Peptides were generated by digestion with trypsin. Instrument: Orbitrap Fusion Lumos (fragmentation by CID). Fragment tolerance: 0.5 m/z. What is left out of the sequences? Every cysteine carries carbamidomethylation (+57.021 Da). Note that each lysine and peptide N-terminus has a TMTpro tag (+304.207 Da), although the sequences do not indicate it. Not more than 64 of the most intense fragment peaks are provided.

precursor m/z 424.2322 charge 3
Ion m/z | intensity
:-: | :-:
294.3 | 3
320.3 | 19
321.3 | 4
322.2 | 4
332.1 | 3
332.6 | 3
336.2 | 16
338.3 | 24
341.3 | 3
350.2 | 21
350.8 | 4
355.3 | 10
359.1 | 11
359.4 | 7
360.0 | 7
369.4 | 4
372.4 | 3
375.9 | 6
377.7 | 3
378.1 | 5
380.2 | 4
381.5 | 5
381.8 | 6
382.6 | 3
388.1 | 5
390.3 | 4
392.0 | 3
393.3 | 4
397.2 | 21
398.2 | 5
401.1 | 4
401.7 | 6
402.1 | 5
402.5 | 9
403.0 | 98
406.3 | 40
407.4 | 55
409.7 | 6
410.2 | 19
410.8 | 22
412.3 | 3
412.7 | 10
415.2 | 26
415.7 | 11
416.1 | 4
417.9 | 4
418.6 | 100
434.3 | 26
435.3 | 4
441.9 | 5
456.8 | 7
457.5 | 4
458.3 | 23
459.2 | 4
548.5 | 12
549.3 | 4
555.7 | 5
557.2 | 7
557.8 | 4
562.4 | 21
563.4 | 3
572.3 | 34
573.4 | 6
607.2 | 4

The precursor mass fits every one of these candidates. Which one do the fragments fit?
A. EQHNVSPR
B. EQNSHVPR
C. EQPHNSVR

EQHNVSPR, option A.

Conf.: very likely
Fragment ions:
- 350.2: b_3++
- 355.3: y_6++
- 359.1: y_3
- 406.3: a_1
- 407.4: b_4++
- 418.6: prec-H2O+++
- 434.3: b_1
- 435.3: b_1 13C
- 458.3: y_4
- 459.2: y_4 13C
- 562.4: b_2
- 563.4: b_2 13C
- 572.3: y_5
- 573.4: y_5 13C